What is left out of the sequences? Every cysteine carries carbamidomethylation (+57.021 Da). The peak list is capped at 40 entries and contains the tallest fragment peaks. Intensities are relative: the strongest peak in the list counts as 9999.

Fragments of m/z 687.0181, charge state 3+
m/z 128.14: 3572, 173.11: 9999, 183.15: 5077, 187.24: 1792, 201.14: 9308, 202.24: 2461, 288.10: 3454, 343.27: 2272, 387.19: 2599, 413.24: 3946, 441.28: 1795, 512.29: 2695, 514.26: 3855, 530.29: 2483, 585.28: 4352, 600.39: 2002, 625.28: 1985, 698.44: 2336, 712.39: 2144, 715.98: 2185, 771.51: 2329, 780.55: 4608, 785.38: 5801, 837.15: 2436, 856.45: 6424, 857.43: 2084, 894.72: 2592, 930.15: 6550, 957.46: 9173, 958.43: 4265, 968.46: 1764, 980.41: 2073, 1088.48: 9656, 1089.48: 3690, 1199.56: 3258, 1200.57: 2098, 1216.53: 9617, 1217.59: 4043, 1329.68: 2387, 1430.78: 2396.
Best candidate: VTADIETIQMTASLATHEK [99%]
Modified residues: none
Molecular formula: C87H147N23O32S
Calculated monoisotopic mass: 2058.0303 Da
Error: +1.0 ppm
Explained intensity: 80%
Backbone bonds with an ion: 16 of 18
From protein: Vitellogenin 5 precursor (vtg5, A0A8M1N6R0)
Location: 406-424
Termini: one end was not made by the enzyme
Order not shown by the fragments: H17-K19
Annotated peaks: {"a2": 173.11, "b2-H2O": 183.15, "b2": 201.14, "b4": 387.19, "y3": 413.24, "y4": 514.26, "y5": 585.28, "y6": 698.44, "b7-H2O": 712.39, "y13++": 715.98, "y14-H2O++": 771.51, "y14++": 780.55, "y7": 785.38, "y15++": 837.15, "y8": 856.45, "y8 iso1": 857.43, "y16++": 894.72, "y17++": 930.15, "y9": 957.46, "y9 iso1": 958.43, "y18++": 980.41, "y10": 1088.48, "y10 iso1": 1089.48, "y11": 1216.53, "y11 iso1": 1217.59, "y12": 1329.68, "y13": 1430.78}

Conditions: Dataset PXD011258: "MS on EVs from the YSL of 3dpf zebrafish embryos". The sample analysed here came from Danio rerio. Sample conditions: material: extracellular vesicles. Peptides were produced with trypsin as the protease. The instrument in this experiment was LTQ Orbitrap; ions were fragmented by HCD. The fragment scans are low resolution (about ±0.5 m/z).